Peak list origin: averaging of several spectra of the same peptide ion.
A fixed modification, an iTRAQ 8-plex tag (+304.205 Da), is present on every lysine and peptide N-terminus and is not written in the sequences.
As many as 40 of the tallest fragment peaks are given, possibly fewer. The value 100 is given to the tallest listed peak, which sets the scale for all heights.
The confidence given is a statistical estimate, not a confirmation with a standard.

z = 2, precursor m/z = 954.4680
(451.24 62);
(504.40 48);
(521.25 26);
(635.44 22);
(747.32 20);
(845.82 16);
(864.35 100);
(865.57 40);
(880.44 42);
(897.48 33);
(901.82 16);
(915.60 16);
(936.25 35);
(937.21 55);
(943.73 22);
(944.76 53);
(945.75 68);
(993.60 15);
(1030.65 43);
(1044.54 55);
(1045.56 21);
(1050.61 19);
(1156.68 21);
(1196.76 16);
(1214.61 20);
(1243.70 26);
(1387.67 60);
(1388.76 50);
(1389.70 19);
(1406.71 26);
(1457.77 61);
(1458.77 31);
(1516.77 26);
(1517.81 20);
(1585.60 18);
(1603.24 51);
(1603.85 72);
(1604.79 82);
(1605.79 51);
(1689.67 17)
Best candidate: SEGSSYEGLQDYLR (prob. 99%)
Elemental formula: C75[13C]7H126N21[15N]O30
Monoisotopic mass: 1906.9215 Da
Matched intensity: 49%
Residues whose order the peaks leave open: G3-S4, G8-L9, Q10-D11, Y12-R14
Assignments: 451.24 (y3+), 521.25 (b2+), 864.35 (y7+), 897.48 (b6-H2O+), 915.60 (b6+), 945.75 (prec-H2O++), 993.60 (y8+), 1044.54 (b7+), 1045.56 (b7+ 13C), 1156.68 (y9+), 1196.76 (b9-H2O+), 1214.61 (b9+), 1243.70 (y10+), 1387.67 (y12+), 1388.76 (y12+ 13C), 1457.77 (b11+), 1458.77 (b11+ 13C), 1516.77 (y13+), 1517.81 (y13+ 13C)

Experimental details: organism=Arabidopsis thaliana. These are CID spectra. MS2 resolution: low (0.5 m/z tolerance).